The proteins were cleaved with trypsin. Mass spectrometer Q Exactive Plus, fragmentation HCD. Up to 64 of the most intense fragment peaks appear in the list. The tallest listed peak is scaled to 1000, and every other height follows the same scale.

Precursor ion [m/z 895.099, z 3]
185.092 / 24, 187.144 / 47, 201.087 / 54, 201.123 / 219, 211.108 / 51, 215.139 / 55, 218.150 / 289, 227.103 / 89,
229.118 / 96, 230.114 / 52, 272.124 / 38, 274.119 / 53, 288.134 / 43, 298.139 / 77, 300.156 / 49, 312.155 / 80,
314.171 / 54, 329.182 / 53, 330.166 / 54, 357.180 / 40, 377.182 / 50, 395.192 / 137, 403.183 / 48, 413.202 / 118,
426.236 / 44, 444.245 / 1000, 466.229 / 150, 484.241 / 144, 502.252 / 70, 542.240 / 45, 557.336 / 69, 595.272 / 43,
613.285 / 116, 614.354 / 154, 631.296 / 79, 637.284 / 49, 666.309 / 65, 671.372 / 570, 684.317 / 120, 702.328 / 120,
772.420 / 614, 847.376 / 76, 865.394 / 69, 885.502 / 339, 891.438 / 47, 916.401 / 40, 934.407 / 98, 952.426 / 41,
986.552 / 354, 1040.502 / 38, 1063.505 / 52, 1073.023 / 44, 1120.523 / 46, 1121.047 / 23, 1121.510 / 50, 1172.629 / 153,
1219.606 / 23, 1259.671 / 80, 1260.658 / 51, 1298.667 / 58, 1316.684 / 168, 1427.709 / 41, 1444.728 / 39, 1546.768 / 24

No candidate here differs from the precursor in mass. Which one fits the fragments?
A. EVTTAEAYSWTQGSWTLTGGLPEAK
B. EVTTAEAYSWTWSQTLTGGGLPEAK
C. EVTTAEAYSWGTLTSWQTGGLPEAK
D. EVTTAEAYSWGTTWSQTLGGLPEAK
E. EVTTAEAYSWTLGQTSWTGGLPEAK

A, namely EVTTAEAYSWTQGSWTLTGGLPEAK. The b and y ions that match come to 17 for A, 13 for B, 13 for C, 13 for D and 14 for E.

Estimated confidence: secure
Ions assigned:
  218.150 y2 +AK
  444.245 y4 +PE
  614.354 y6 +GL
  671.372 y7 +G
  772.420 y8 +T
  885.502 y9 +L
  986.552 y10 +T
  1172.629 y11 +W
  1259.671 y12 +S
  1316.684 y13 +G
  229.118 b2 +EV
  330.166 b3 +T
  502.252 b5 +TA
  631.296 b6 +E
  702.328 b7 +A
  865.394 b8 +Y
  952.426 b9 +S
  329.182 y3-H2O
  426.236 y4-H2O
  1298.667 y13-H2O
  1427.709 y14-NH3
  211.108 b2-H2O
  312.155 b3-H2O
  413.202 b4-H2O
  484.241 b5-H2O
  613.285 b6-H2O
  684.317 b7-H2O
  847.376 b8-H2O
  934.407 b9-H2O
  201.123 a2
  187.144 internal-TL-CO
  201.087 internal-AE
  215.139 internal-TL
  227.103 internal-PE
  230.114 internal-TQ
  272.124 internal-AEA
  274.119 internal-SW
  288.134 internal-WT
  298.139 internal-PEA
  403.183 internal-TTAE